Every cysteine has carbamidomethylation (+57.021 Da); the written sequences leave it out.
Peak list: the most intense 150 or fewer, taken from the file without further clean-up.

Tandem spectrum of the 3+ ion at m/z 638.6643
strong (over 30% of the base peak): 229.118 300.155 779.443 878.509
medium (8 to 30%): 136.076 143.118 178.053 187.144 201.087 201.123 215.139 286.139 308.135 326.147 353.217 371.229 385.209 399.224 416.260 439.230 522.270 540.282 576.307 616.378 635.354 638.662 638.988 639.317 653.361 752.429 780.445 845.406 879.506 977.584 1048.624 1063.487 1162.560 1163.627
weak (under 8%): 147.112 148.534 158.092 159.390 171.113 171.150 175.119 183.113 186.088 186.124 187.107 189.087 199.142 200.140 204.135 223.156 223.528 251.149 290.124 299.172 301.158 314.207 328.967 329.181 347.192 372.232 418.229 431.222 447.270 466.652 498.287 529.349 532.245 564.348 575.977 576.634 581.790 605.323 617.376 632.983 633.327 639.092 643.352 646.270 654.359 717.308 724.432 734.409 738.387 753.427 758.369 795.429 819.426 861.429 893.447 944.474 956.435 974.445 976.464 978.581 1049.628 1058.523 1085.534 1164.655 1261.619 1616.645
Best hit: TSHITIVVSDGKEEAKEA
Confidence in the match: 99%
Elemental formula: C81H136N22O31
Calculated monoisotopic mass: 1912.9742 Da
Error: -1.6 ppm
Explained intensity: 24%
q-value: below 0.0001
From protein: Large ribosomal subunit protein uL22 (rplV, Q99S26)
Location: 100-117
Species: Staphylococcus aureus
Order taken from the database: T1-S2, G11-E14, K16-A18
Matched peaks:
b3: 326.147
y2-H2O: 201.087
b6-H2O: 635.354
y10: 1063.487
precursor+++: 638.662
b5: 540.282
b7: 752.429
b4: 439.230
b6: 653.361
b5-H2O: 522.270
b3-H2O: 308.135
y11: 1162.560
b7 13C: 753.427
y8++: 431.222
b7-H2O: 734.409
y12: 1261.619
int(TIV): 314.207
y9: 976.464
y8: 861.429
y14++: 738.387
precursor-NH3+++: 632.983
y4: 418.229
b6 13C: 654.359
y10++: 532.245
y3: 347.192
a7: 724.432
y3-H2O: 329.181
y11++: 581.790
b2: 189.087
Further peaks fit a co-eluting peptide: LDAVVYSLGLAR (2+), giving y1 175.119, b2 229.118, b3 300.155, b4 399.224, y4 416.260, y5 529.349, y6 616.378, y7 779.443, y8 878.509

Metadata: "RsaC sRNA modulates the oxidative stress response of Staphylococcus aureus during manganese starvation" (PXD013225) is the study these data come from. Organism of origin: Staphylococcus aureus. Experimental condition: material: cytoplasmic proteins; method: label-free nanoLC-MS/MS. enzyme=trypsin.